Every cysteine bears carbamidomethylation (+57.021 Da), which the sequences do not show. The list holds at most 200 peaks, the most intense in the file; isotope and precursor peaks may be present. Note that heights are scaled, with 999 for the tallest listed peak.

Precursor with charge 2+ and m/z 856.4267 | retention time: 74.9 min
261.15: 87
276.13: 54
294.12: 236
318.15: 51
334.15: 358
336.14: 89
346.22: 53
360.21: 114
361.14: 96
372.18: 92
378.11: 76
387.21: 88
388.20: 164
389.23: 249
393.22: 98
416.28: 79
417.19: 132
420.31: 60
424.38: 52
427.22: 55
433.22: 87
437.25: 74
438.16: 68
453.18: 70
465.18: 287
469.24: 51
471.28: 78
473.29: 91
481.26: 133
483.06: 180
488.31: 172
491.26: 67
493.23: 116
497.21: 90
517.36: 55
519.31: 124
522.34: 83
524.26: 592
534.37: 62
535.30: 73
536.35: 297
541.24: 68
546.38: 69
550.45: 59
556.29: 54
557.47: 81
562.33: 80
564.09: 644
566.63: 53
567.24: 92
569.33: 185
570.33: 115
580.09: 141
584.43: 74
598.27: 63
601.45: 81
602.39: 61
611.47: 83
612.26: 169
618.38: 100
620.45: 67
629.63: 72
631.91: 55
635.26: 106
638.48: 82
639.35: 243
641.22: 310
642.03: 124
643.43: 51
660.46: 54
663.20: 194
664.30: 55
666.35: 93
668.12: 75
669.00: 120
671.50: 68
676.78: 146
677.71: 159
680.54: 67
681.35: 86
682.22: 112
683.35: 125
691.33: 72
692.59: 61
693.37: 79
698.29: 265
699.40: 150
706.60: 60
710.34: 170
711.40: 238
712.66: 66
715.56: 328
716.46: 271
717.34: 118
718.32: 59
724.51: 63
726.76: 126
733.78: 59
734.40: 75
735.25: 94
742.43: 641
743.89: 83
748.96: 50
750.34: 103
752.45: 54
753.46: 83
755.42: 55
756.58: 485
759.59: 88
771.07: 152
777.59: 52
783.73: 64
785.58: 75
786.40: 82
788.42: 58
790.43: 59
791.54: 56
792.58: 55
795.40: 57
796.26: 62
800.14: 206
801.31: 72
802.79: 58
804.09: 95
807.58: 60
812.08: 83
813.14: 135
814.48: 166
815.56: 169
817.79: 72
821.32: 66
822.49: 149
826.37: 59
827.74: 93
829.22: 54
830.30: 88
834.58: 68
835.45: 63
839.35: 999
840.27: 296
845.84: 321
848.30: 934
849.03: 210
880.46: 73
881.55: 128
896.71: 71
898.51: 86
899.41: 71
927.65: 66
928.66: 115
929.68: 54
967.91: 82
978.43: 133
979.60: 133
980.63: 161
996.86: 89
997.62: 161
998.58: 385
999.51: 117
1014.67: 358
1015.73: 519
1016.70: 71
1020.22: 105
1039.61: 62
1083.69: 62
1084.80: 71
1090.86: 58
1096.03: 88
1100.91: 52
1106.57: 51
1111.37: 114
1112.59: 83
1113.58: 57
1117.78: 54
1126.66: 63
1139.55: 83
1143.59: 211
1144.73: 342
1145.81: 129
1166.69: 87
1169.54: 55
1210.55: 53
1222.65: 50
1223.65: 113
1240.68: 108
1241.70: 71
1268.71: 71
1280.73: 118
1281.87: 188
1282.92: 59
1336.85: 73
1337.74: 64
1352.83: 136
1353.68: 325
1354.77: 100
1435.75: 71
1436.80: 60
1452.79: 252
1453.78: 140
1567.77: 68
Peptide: NDMAHESLVNQLVNK, probability 0.99
Mods: none
Elemental formula: C71H118N22O25S
Theoretical neutral mass: 1710.8359 Da
Precursor mass error: +1.7 ppm
Share of listed intensity explained: 17%
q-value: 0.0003
From protein: Uncharacterized RNA pseudouridine synthase YlyB (ylyB, Q45480)
Protein positions: 150-164
Measured neutral mass: 1710.839 Da
Order taken from the database: N1-A4, N14-K15
Marked peaks:
261.15  y2
360.21  y3
473.29  y4
601.45  y5
715.56  y6
814.48  y7
927.65  y8
1014.67  y9
1143.59  y10
1280.73  y11
641.22  y11^2+
569.33  b5
698.29  b6
898.51  b8
1111.37  b10
1352.83  b12
584.43  y5-17
1126.66  y10-17
681.35  b6-17
880.46  b8-18
1222.65  b11-17
541.24  a5
997.62  b9 or y9-17
848.30  precursor-17^2+
699.40  b6 isotope

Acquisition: The origin of the sample is Bacillus subtilis subsp. subtilis str. 168. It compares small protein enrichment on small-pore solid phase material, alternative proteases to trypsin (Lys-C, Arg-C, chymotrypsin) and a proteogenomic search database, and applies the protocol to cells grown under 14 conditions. Conditions of this sample: strain: 168 trp+; material: cells; extract: trypsin digest; method: LTQ Orbitrap Elite, CID. The digestion used trypsin. Method used for fragmentation: CID. Expect fragment mass errors of up to 0.5 m/z.